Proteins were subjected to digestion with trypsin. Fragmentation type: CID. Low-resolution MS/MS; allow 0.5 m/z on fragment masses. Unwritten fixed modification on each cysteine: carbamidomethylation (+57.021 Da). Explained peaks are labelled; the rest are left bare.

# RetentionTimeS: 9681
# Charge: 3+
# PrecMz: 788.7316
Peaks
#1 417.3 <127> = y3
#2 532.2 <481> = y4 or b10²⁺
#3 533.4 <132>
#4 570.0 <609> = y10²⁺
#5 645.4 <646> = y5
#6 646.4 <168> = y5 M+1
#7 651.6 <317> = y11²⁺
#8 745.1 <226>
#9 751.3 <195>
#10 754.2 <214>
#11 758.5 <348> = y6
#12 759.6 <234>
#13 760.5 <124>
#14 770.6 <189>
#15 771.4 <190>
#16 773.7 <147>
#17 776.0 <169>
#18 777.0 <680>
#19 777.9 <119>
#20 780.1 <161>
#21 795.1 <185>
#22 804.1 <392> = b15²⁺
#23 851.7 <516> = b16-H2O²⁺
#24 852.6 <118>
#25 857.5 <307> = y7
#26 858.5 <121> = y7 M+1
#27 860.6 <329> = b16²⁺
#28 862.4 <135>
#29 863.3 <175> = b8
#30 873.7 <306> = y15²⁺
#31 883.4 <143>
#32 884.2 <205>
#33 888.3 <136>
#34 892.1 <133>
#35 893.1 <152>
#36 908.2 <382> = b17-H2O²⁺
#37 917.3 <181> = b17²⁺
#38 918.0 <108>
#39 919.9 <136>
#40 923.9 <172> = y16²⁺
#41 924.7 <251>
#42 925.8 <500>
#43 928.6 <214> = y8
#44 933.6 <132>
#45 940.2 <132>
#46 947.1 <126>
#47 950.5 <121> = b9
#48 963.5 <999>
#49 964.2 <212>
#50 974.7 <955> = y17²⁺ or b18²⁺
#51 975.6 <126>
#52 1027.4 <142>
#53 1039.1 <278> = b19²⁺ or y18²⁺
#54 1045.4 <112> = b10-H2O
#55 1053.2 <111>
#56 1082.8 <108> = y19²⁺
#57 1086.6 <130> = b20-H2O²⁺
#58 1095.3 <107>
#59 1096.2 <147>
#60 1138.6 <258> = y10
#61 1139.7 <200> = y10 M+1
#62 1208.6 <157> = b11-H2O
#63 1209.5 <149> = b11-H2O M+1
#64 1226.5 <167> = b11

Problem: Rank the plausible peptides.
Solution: (+42.01)-ASSETTDESLYPIAVLIDELR - 99%

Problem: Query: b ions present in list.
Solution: b8, b9, b11, b15, b16 and b17.